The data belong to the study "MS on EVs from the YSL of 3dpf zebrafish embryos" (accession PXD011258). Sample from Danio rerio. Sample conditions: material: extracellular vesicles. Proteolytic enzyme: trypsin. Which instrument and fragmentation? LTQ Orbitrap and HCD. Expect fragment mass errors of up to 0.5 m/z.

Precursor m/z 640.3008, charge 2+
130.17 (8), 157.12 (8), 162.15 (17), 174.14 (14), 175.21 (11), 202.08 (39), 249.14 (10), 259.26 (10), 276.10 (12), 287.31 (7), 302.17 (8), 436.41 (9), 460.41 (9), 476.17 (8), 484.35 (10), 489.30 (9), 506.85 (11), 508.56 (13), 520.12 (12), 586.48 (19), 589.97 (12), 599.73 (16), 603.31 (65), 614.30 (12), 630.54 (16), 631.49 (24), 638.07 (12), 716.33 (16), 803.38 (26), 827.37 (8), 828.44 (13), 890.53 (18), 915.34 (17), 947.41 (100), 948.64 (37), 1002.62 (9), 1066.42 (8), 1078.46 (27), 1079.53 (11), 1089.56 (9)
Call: NSMGSSLPTETR (very strong, 99%)
PTMs: none; Elemental formula: C50H86N16O21S; Theoretical neutral mass: 1278.5874 Da; Precursor error: -0.3 ppm; Cleavages seen: 7 of 11; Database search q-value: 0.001; From protein: Titin isoform X1 (ttn.1, A0AC58GHJ4); Location: 13197-13208; Residues the ladder does not order: N1-S2, P8-E10, T11-R12
Fragment annotation:
157.12 y1-H2O
174.14 a2
202.08 b2
276.10 y2
603.31 y5
631.49 p-H2O^2+
716.33 y6
803.38 y7
890.53 y8
947.41 y9
1078.46 y10
1079.53 y10 isotope